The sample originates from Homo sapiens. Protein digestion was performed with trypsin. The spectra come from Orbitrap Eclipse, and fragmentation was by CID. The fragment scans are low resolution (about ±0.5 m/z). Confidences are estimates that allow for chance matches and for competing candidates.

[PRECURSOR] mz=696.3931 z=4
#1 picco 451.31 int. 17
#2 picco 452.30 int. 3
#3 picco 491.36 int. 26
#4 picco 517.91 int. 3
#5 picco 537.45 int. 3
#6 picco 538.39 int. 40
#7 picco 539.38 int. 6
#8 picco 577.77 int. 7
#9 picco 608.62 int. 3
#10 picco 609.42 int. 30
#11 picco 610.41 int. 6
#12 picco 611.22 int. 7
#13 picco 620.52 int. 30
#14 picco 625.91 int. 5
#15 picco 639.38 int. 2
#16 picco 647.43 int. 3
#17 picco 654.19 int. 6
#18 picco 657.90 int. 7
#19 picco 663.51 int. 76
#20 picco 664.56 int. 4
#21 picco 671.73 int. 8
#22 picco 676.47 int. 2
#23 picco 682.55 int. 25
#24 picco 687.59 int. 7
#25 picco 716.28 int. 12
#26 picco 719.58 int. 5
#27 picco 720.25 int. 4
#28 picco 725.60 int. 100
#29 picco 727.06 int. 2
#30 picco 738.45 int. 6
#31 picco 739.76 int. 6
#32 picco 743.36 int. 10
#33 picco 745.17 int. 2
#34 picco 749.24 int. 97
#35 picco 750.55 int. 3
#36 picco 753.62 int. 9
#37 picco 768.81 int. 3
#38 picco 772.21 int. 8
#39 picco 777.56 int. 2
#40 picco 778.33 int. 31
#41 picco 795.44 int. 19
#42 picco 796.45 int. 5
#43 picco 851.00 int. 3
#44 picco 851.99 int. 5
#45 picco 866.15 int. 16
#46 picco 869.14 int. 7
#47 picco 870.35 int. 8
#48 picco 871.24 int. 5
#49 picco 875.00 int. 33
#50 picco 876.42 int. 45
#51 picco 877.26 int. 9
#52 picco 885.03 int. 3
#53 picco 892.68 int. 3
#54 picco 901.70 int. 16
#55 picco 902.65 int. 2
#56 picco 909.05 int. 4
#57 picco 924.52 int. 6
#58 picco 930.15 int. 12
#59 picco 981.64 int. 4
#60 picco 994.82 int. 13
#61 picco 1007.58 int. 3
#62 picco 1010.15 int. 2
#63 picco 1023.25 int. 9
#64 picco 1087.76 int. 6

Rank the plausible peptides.
[+304.2071]-K[+304.2071]EDLRPSAPQQEGEASK[+304.2071], 99%

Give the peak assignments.
y(1) 451.31; y(2) 538.39; y(3) 609.42; y(4) 738.45; y(5) 795.44; y(6) 924.52; y(9)++ 639.38; y(14)++ 901.70; b(3) 981.64; b(3)++ 491.36; b(8)++ 753.62; b(10)++ 866.15; b(11)++ 930.15; b(11)+++ 620.52; b(12)++ 994.82; b(12)+++ 663.51; b(13)++ 1023.25; b(14)+++ 725.60; b(15)+++ 749.24; b(16)+++ 778.33; y(1) isotope 452.30; y(2) isotope 539.38; y(3) isotope 610.41; y(5) isotope 796.45

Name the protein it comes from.
Gamma-synuclein (SNCG, O76070), residues 97 to 113.

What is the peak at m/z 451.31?
Ion: y(1). m/z: 451.31. Corresponds to the last residue (K), charge 1+.

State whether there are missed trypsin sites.
The number of missed sites is 1: after K1.